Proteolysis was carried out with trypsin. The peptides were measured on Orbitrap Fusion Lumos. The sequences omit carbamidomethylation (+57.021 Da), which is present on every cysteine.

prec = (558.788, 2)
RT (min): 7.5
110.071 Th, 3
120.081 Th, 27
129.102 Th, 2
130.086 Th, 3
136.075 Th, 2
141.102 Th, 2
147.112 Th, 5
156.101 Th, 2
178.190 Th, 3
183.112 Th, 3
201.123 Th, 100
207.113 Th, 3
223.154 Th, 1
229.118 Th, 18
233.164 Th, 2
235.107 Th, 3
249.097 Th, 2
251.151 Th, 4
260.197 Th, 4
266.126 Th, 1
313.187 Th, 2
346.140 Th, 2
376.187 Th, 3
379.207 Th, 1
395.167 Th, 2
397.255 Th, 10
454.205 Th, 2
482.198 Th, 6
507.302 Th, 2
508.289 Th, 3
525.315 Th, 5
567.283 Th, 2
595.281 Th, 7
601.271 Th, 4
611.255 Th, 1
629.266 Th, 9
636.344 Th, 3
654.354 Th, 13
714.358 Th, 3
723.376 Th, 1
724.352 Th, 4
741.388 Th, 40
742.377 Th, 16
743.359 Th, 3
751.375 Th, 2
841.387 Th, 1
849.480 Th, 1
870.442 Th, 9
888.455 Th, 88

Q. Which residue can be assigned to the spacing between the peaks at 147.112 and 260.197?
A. The spacing of 113.085 matches leucine or isoleucine (L/I), whose residue mass is 113.084.

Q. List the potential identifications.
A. DIFSEQHLK
Probability: 99%
Next best: none in contention

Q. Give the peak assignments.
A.
147.112	y1
260.197	y2
397.255	y3
525.315	y4
654.354	y5
741.388	y6
888.455	y7
229.118	b2
376.187	b3
129.102	y1-18
130.086	y1-17
507.302	y4-18
508.289	y4-17
636.344	y5-18
723.376	y6-18
870.442	y7-18
201.123	a2
207.113	int FS-28
223.154	int HL-28
235.107	int FS
251.151	int HL
266.126	int QH
379.207	int QHL
395.167	int EQH
482.198	int SEQH
110.071	imm(H)
120.081	imm(F)

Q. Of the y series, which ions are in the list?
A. y1, y2, y3, y4, y5, y6 and y7.

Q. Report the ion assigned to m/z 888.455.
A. m/z 888.455 is labelled y7, which refers to the last 7 residues (FSEQHLK), charge 1+.